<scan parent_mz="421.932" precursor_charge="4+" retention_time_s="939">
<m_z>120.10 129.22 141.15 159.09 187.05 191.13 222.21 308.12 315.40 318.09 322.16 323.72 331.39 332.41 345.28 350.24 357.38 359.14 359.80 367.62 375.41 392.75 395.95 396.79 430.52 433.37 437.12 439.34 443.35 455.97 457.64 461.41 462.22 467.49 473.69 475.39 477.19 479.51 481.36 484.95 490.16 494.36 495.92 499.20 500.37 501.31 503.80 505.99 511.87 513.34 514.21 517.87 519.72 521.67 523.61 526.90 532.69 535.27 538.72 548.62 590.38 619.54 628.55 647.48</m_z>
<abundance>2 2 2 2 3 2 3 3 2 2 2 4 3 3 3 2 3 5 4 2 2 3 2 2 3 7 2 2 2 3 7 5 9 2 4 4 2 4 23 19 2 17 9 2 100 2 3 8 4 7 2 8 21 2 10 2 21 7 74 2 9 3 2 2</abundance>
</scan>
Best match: no confident match
Measured neutral mass: 1683.699 Da

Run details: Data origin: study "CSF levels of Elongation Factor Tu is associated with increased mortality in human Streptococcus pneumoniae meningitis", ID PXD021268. Sample origin: Homo sapiens. Experimental condition: material: cerebrospinal fluid; clinical group: pneumococcal meningitis; time: hospital admission, before antibiotics. Proteins were subjected to digestion with trypsin. The measurements used LTQ Orbitrap as the mass spectrometer and CID for fragmentation. Low-resolution MS/MS; allow 0.5 m/z on fragment masses.